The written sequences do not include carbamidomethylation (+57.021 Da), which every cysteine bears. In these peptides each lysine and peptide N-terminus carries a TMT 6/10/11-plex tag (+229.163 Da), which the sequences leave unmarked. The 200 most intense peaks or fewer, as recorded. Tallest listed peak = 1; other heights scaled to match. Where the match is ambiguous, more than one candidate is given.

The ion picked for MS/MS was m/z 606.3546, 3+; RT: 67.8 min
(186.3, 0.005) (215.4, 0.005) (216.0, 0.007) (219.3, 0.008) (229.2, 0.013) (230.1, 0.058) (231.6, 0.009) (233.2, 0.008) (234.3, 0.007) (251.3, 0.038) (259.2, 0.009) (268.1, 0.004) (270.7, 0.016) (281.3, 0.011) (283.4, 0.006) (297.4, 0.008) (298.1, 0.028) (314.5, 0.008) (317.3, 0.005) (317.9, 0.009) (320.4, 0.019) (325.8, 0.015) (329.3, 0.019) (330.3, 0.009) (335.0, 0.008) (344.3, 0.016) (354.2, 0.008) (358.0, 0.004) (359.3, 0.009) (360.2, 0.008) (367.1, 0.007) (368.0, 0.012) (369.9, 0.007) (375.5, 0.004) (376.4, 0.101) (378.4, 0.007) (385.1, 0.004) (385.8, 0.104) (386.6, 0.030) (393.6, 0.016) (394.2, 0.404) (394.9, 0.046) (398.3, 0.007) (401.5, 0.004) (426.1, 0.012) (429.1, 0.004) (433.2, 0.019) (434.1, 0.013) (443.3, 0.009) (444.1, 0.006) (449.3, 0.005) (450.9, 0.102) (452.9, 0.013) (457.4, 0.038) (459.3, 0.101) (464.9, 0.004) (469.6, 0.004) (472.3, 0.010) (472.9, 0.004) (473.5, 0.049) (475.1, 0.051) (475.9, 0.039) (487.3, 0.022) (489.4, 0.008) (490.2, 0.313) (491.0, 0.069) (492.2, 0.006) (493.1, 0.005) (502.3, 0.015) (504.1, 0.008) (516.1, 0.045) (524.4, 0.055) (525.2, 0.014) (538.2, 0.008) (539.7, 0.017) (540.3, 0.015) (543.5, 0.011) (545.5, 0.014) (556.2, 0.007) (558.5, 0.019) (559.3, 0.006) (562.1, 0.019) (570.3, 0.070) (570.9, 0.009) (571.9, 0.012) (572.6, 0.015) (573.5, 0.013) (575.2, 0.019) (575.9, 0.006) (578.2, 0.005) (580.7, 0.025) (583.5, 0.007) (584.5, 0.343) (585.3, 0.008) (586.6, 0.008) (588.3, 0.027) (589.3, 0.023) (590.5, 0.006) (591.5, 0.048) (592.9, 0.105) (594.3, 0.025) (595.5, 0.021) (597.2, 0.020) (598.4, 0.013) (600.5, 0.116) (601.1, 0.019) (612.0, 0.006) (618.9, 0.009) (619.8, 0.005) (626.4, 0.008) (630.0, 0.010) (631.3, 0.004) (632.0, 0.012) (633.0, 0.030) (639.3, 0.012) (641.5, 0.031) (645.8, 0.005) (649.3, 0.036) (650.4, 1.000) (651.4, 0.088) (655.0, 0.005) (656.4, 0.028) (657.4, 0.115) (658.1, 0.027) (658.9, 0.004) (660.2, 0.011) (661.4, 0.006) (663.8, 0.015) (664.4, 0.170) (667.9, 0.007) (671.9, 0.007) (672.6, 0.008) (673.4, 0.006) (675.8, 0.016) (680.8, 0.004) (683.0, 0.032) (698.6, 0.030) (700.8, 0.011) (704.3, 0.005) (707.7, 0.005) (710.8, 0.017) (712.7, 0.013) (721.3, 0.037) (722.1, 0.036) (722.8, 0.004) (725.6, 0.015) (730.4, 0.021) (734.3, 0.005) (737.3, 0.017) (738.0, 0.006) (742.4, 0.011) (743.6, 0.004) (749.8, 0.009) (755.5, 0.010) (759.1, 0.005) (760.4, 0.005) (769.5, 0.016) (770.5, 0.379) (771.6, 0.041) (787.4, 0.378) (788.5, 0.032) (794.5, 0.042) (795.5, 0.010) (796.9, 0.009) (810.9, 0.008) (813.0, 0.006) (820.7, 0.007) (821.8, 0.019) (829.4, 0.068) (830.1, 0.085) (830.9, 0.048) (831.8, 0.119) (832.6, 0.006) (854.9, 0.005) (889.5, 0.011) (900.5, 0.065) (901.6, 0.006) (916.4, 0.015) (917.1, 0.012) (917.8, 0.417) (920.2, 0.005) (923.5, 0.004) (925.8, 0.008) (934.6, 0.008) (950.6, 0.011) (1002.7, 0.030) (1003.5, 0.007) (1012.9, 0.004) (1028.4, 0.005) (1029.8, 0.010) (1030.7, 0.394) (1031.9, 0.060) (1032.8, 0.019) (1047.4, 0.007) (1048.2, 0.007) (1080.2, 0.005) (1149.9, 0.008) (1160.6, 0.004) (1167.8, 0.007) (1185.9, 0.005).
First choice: NITVLFLHCNK 99%
Chemical formula: C77[13C]8H139N19[15N]2O20S
Monoisotopic mass: 1816.0435 Da
Precursor error: -0.8 ppm
Matched intensity: 62%
Protein: Erbin (Erbin, Q80TH2)
Position in protein: 346-356
Precursor neutral mass: 1816.042 Da
Stretches of unproven order: N1-I2, T3-V4
Ions assigned: 376.4 [y1+], 385.8 [b5++], 394.2 [y4++], 450.9 [y5++], 457.4 [b2+], 459.3 [b6++], 490.2 [y2+], 524.4 [y6++], 580.7 [y7++], 584.5 [b8++], 600.5 [p-H2O+++], 650.4 [y3+], 651.4 [y3+ M+1], 657.4 [b4+], 664.4 [b9++], 770.5 [b5+], 771.6 [b5+ M+1], 787.4 [y4+], 788.5 [y4+ M+1], 917.8 [b6+], 1030.7 [b7+], 1031.9 [b7+ M+1]

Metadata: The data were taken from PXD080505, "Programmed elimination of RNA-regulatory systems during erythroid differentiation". The study's record names Homo sapiens and Mus musculus. Experimental condition: material: sorted blood reticulocytes; method: TMT multiplexed, SPS-MS3 with FAIMS; fraction: BPRP fraction 01. Digestion of the proteins employed trypsin. Fragmentation | CID. Fragment m/z values are accurate only to about 0.5.